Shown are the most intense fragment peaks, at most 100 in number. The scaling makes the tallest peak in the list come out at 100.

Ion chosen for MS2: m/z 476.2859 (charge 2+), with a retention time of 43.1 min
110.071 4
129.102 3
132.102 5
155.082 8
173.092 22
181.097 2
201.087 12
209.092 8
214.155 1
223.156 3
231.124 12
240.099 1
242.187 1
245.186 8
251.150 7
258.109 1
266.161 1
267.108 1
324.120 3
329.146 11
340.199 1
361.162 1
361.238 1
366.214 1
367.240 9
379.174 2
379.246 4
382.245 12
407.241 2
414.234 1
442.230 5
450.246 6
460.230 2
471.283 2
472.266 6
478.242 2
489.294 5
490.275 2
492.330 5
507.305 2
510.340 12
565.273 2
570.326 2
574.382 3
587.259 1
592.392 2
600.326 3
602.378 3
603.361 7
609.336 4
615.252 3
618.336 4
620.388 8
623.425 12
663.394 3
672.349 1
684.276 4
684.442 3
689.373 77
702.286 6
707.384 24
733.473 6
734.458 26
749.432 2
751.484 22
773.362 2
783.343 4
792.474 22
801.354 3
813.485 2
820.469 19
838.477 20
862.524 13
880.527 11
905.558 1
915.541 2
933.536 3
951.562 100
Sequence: AEQIKHIL (high)
Modifications: none
Formula: C43H74N12O12
Matched intensity: 69%
Neutral mass: 950.557 Da
Annotation:
951.562,prec
689.373,b6-18
734.458,y6-17
707.384,b6
751.484,y6
792.474,a7
173.092,a2
820.469,b7
201.087,b2
382.245,y3
510.340,y4
623.425,y5
329.146,b3
880.527,y7
245.186,y2
251.150,internal HI
492.330,y4-18
132.102,y1
442.230,b4
110.071,Imm-H
379.246,internal IKH
223.156,internal HI-28
507.305,internal QIKH
570.326,b5
266.161,internal KH
414.234,a4
258.109,internal EQ
240.099,internal EQ-18
242.187,internal IK

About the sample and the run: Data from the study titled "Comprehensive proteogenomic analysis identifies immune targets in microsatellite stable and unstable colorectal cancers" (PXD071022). The specimen is from Homo sapiens. Sample details: material: primary tumor tissue (large intestine); clinical group: colorectal adenocarcinoma; extract: HLA class I peptides (W6/32 immunoprecipitation). The workflow contained no protease digestion step. Run on Orbitrap Ascend.